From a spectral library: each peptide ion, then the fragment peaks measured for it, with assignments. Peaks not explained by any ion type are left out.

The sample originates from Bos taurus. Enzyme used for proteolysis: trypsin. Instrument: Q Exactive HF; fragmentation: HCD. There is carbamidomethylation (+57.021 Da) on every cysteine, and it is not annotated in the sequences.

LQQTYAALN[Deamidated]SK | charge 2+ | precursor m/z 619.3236
129.103 : 0.40 (y1-H2O)
130.086 : 0.32 (y1-NH3)
136.075 : 0.27 (immonium Y)
147.113 : 0.54 (y1)
214.157 : 0.19 (a2)
225.122 : 0.33 (b2-NH3)
234.145 : 1.00 (y2)
242.150 : 0.67 (b2)
349.171 : 0.45 (y3)
407.190 : 0.18 (internal TYAA)
462.253 : 0.32 (y4)
533.290 : 0.33 (y5)
604.332 : 0.41 (y6)
610.315 : 0.23 (parent-H2O^2+)
758.398 : 0.28 (b7-H2O)
767.402 : 0.21 (y7)
868.448 : 0.30 (y8)
979.484 : 0.27 (y9-NH3)
996.500 : 0.35 (y9)
1091.519 : 0.20 (b10)
Probability correct: 99%

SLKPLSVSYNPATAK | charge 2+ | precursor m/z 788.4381
129.102 : 1.00 (y1-H2O)
136.075 : 0.08 (immonium Y)
147.113 : 0.16 (y1)
173.128 : 0.15 (a2)
201.124 : 0.05 (b2)
283.141 : 0.08 (internal NPA)
301.188 : 0.06 (y3-H2O)
319.197 : 0.06 (y3)
487.287 : 0.22 (y5)
601.332 : 0.08 (y6)
624.346 : 0.06 (y12^2+)
688.387 : 0.13 (y13^2+)
764.394 : 0.05 (y7)
851.425 : 0.20 (y8)
950.481 : 0.10 (y9)
1037.525 : 0.25 (y10)
1089.602 : 0.06 (b10)
1150.615 : 0.11 (y11)
1229.647 : 0.05 (y12-H2O)
1247.660 : 0.93 (y12)
Probability correct: 99%

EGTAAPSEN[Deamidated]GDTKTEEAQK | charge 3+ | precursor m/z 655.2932
129.102 : 0.35 (y1-H2O)
147.113 : 0.12 (y1)
169.061 : 0.10 (b2-H2O)
187.072 : 0.13 (b2)
258.145 : 0.08 (y2-NH3)
270.108 : 0.34 (b3-H2O)
288.118 : 0.11 (b3)
296.122 : 0.14 (internal PSE-H2O)
314.133 : 0.16 (internal PSE)
341.145 : 0.50 (b4-H2O)
346.210 : 0.09 (y3)
412.182 : 0.13 (b5-H2O)
429.160 : 0.17 (internal PSEN[Deamidated])
601.208 : 0.12 (internal PSEN[Deamidated]GD)
611.281 : 0.14 (y11^2+)
675.803 : 0.16 (y12^2+)
705.339 : 0.18 (y6)
719.318 : 0.27 (y13^2+)
758.840 : 0.16 (y14-H2O^2+)
767.845 : 1.00 (y14^2+)
803.363 : 0.20 (y15^2+)
934.482 : 0.15 (y8)
1106.527 : 0.22 (y10)
1221.557 : 0.27 (y11)
1350.586 : 0.08 (y12)
1437.635 : 0.14 (y13)
Probability correct: 99%